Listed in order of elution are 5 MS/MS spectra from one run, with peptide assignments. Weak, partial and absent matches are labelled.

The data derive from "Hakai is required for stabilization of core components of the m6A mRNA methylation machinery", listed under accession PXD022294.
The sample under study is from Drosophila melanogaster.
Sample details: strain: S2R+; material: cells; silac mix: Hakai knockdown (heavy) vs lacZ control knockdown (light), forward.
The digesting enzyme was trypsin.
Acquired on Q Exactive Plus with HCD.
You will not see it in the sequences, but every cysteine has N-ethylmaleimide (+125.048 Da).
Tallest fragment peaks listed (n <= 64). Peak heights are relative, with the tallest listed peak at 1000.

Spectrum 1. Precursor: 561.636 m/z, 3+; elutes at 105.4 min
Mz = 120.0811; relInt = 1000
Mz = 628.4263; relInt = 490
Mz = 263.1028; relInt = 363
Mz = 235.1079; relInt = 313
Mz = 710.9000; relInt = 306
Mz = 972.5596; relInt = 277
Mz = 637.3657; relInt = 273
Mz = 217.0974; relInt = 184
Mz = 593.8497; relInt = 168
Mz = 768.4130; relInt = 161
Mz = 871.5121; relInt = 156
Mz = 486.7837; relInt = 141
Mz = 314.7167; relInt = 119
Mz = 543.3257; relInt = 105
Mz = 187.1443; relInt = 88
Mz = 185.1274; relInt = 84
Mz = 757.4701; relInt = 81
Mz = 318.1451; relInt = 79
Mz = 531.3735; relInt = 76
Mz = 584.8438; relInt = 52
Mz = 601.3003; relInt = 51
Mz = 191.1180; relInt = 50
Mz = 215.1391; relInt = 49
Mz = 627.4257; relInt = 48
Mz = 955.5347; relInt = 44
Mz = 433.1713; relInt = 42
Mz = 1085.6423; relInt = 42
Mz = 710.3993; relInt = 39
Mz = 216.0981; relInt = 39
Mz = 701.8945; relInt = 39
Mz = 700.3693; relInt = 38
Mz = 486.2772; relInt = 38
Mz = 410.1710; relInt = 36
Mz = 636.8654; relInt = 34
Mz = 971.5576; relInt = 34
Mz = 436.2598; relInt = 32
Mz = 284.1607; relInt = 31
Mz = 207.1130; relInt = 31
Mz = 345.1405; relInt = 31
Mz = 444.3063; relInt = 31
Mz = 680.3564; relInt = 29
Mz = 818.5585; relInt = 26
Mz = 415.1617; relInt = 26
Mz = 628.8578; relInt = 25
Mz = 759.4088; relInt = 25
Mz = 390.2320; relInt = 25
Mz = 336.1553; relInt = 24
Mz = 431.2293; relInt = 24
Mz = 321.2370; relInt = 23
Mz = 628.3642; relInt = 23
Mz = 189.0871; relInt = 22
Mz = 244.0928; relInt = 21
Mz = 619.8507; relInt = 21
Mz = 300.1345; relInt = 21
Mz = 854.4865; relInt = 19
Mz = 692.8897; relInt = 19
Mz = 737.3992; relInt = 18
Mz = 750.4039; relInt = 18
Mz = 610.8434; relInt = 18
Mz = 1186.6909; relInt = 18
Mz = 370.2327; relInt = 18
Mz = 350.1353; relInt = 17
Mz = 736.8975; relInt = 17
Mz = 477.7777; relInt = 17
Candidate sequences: {"FDFSTITNEPPLK(+8.01)R(+10.01)": 0.99}
Identified fragments: 185.1274 = y1 | 321.2370 = y2 | 531.3735 = y4 | 628.4263 = y5 | 314.7167 = y5++ | 757.4701 = y6 | 871.5121 = y7 | 436.2598 = y7++ | 972.5596 = y8 | 486.7837 = y8++ | 1085.6423 = y9 | 543.3257 = y9++ | 1186.6909 = y10 | 593.8497 = y10++ | 637.3657 = y11++ | 710.9000 = y12++ | 768.4130 = y13++ | 263.1028 = b2 | 410.1710 = b3 | 370.2327 = y6-H2O++ | 854.4865 = y7-NH3 | 955.5347 = y8-NH3 | 477.7777 = y8-H2O++ | 584.8438 = y10-H2O++ | 628.3642 = y11-H2O++ | 628.8578 = y11-NH3++ | 701.8945 = y12-H2O++ | 759.4088 = y13-H2O++ | 235.1079 = a2 | 187.1443 = internal TI-CO | 189.0871 = internal ST | 215.1391 = internal TI | 216.0981 = internal TN | 244.0928 = internal NE | 318.1451 = internal FST-H2O | 336.1553 = internal FST | 345.1405 = internal TNE | 350.1353 = internal DFS | 444.3063 = internal PPLK(+8.01) | 120.0811 = immonium F

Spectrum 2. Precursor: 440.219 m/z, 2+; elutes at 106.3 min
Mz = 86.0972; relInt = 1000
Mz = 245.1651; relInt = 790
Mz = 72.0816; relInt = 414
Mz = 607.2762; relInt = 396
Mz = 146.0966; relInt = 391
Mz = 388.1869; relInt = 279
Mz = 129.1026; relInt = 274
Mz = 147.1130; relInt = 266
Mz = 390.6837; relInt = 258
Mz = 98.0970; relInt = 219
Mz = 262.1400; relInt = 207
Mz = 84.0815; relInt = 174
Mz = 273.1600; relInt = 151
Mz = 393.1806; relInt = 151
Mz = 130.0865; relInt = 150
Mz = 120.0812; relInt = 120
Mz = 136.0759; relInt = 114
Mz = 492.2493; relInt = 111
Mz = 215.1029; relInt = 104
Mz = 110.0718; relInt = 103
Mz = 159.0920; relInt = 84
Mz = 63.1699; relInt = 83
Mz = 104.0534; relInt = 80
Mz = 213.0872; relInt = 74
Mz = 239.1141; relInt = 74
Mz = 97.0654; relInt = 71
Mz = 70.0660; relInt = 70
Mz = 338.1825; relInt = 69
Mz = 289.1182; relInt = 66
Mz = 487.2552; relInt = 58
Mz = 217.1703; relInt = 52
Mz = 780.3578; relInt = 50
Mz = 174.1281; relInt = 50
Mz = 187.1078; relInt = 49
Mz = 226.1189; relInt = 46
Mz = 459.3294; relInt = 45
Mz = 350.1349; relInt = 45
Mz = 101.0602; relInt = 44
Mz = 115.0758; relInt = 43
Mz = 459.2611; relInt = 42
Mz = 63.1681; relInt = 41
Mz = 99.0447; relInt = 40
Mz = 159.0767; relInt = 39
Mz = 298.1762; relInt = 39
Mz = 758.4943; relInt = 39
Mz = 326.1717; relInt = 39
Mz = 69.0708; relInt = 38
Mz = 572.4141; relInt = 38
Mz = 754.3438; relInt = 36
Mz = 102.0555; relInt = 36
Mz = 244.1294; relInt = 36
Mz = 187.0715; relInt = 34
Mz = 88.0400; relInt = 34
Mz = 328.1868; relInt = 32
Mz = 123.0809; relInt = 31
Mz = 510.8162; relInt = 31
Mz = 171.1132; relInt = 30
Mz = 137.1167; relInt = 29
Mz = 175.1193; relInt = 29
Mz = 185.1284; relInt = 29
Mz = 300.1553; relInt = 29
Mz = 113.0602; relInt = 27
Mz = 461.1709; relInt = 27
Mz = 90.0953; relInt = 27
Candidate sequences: {"(+26.02)-VFDVMDK": 0.75, "another sequence or form": 0.25}
Identified fragments: 147.1130 = y1 | 262.1400 = y2 | 393.1806 = y3 | 492.2493 = y4 | 607.2762 = y5 | 754.3438 = y6 | 273.1600 = b2 | 388.1869 = b3 | 487.2552 = b4 | 129.1026 = y1-H2O | 130.0865 = y1-NH3 | 244.1294 = y2-H2O | 98.0970 = a1 | 245.1651 = a2 | 459.2611 = a4 | 187.1078 = internal DV-CO | 215.1029 = internal DV | 461.1709 = internal DVMD | 72.0816 = immonium V | 84.0815 = immonium K-NH3 | 88.0400 = immonium D | 104.0534 = immonium M | 120.0812 = immonium F

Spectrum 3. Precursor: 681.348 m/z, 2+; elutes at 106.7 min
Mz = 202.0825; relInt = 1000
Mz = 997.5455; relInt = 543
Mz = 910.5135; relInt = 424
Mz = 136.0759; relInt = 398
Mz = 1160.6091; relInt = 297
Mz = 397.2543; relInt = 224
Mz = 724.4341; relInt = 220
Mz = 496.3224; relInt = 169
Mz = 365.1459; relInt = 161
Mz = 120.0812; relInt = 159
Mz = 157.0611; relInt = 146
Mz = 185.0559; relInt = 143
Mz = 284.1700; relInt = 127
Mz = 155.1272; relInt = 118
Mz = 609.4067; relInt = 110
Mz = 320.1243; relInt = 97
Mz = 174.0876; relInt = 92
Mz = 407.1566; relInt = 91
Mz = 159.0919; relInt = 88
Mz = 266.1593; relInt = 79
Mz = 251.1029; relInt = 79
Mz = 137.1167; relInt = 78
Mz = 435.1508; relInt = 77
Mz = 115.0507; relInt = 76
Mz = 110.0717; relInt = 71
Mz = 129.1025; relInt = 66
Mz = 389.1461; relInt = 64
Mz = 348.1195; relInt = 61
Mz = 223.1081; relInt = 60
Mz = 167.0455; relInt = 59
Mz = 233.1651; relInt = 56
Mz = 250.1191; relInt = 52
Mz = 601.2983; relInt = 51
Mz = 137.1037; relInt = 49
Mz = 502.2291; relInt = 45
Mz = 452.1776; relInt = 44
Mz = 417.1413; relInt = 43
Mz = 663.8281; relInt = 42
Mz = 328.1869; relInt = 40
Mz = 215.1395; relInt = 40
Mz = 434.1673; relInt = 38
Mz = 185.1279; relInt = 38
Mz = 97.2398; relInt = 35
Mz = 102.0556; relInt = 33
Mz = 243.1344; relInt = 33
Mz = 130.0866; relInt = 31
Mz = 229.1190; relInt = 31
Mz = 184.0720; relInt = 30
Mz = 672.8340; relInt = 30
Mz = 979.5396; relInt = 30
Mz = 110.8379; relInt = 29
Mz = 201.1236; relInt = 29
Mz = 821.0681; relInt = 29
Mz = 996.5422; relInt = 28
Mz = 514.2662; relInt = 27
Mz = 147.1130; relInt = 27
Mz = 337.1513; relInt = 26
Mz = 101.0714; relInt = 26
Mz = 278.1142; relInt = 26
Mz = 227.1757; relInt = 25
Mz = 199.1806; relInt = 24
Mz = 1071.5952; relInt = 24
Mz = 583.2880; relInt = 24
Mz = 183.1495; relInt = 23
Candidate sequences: {"SNYSWDIVIEK(+8.01)": 0.99}
Identified fragments: 155.1272 = y1 | 284.1700 = y2 | 397.2543 = y3 | 496.3224 = y4 | 609.4067 = y5 | 724.4341 = y6 | 910.5135 = y7 | 997.5455 = y8 | 1160.6091 = y9 | 202.0825 = b2 | 365.1459 = b3 | 452.1776 = b4 | 137.1167 = y1-H2O | 266.1593 = y2-H2O | 979.5396 = y8-H2O | 184.0720 = b2-H2O | 185.0559 = b2-NH3 | 348.1195 = b3-NH3 | 434.1673 = b4-H2O | 435.1508 = b4-NH3 | 174.0876 = a2 | 337.1513 = a3 | 672.8340 = prec-NH3++ | 201.1236 = internal DI-CO | 215.1395 = internal IE-CO | 223.1081 = internal YS-CO | 229.1190 = internal DI | 243.1344 = internal IE | 250.1191 = internal NY-CO | 251.1029 = internal YS | 278.1142 = internal NY | 328.1869 = internal DIV | 389.1461 = internal SWD | 502.2291 = internal SWDI | 514.2662 = internal WDIV | 102.0556 = immonium E | 136.0759 = immonium Y | 159.0919 = immonium W

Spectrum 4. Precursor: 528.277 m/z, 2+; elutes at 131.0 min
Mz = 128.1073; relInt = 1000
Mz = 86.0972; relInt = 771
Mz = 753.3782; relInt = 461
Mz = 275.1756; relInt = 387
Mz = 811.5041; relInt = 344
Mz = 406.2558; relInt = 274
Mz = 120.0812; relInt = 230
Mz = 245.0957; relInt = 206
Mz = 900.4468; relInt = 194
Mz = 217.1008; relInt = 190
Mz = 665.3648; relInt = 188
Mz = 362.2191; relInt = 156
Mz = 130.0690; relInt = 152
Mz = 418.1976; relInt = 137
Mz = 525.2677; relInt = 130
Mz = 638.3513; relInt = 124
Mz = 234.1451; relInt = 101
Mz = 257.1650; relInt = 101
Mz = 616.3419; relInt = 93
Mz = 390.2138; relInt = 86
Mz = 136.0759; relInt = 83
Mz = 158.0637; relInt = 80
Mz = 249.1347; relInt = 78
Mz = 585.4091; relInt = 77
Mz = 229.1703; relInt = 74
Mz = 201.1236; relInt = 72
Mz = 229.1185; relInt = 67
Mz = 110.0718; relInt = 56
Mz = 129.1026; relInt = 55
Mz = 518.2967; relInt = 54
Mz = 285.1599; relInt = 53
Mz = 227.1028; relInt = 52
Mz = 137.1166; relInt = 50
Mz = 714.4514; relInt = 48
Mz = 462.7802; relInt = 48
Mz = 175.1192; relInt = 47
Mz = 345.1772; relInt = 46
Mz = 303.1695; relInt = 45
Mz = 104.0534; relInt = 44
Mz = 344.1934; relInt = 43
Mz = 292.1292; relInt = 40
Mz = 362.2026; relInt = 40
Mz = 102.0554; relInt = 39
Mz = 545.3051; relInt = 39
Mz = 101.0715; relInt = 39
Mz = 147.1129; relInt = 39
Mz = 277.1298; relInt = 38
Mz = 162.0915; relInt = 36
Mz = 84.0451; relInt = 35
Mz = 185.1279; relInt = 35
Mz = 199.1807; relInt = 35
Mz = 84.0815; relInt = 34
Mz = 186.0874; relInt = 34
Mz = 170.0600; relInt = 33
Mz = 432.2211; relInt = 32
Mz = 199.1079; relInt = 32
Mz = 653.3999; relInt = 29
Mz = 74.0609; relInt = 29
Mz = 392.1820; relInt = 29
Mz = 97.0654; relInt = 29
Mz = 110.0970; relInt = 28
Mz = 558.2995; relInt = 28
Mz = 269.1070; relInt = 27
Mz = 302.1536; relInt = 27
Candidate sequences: {"(+42.01)-LFDLYQSK": 0.85, "another sequence or form": 0.15}
Identified fragments: 147.1129 = y1 | 234.1451 = y2 | 362.2026 = y3 | 525.2677 = y4 | 638.3513 = y5 | 753.3782 = y6 | 900.4468 = y7 | 303.1695 = b2 | 418.1976 = b3 | 129.1026 = y1-H2O | 344.1934 = y3-H2O | 345.1772 = y3-NH3 | 285.1599 = b2-H2O | 128.1073 = a1 | 275.1756 = a2 | 201.1236 = internal DL-CO | 229.1185 = internal DL | 292.1292 = internal YQ | 392.1820 = internal DLY | 84.0451 = immonium Q-NH3 | 84.0815 = immonium K-NH3 | 86.0972 = immonium L/I | 101.0715 = immonium Q | 120.0812 = immonium F | 136.0759 = immonium Y

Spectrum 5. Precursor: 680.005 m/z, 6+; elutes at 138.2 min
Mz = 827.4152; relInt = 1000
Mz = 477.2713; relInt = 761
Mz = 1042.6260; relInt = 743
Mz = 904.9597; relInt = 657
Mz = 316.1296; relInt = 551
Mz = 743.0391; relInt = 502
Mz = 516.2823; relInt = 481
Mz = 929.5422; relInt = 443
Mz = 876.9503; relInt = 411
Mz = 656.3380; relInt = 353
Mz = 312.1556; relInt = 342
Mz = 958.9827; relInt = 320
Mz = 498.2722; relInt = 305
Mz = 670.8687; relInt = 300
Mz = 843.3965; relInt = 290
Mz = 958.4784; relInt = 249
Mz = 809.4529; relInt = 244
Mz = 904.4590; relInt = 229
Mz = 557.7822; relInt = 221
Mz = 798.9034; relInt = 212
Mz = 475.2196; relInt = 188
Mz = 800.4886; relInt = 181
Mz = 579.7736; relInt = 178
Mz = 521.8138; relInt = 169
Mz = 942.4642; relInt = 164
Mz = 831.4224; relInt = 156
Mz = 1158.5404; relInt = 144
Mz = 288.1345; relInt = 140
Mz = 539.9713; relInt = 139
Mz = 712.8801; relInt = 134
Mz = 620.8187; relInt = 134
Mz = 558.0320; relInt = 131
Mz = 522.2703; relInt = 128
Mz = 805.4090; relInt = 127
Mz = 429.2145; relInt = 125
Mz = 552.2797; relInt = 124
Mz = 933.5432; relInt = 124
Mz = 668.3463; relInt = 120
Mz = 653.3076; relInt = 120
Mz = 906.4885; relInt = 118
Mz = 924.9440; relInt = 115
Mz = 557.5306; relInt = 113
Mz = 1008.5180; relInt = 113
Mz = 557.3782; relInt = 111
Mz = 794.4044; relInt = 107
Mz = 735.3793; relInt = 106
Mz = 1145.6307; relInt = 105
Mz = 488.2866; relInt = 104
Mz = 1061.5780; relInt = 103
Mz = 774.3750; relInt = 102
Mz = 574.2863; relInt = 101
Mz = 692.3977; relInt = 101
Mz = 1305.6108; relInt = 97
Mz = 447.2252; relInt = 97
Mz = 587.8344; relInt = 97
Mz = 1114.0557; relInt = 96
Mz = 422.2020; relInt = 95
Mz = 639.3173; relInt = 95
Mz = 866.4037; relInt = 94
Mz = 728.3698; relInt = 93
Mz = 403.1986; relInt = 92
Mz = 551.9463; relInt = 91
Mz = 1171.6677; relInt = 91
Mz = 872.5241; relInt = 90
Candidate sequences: {"VNRN(+0.98)GSVDVTDFLESNVPDVYVGGDIANAHIHGLAHDR isolated at M+1": 0.75, "VN(+0.98)RNGSVDVTDFLESNVPDVYVGGDIANAHIHGLAHDR isolated at M+1": 0.15}
Identified fragments for the leading candidate: 668.3463 = y6 | 805.4090 = y7 | 620.8187 = y11++ | 656.3380 = y12++ | 712.8801 = y13++ | 798.9034 = y15++ | 827.4152 = y16++ | 551.9463 = y16+++ | 876.9503 = y17++ | 958.4784 = y18++ | 639.3173 = y18+++ | 1114.0557 = y21++ | 743.0391 = y21+++ | 728.3698 = b7 | 843.3965 = b8 | 422.2020 = b8++ | 942.4642 = b9 | 1158.5404 = b11 | 579.7736 = b11++ | 1305.6108 = b12 | 653.3076 = b12++ | 774.3750 = b14++ | 866.4037 = b16-NH3++ | 312.1556 = internal VPD | 475.2196 = internal PDVY | 574.2863 = internal PDVYV | 552.2797 = y16+++ iso1 | 958.9827 = y18++ iso1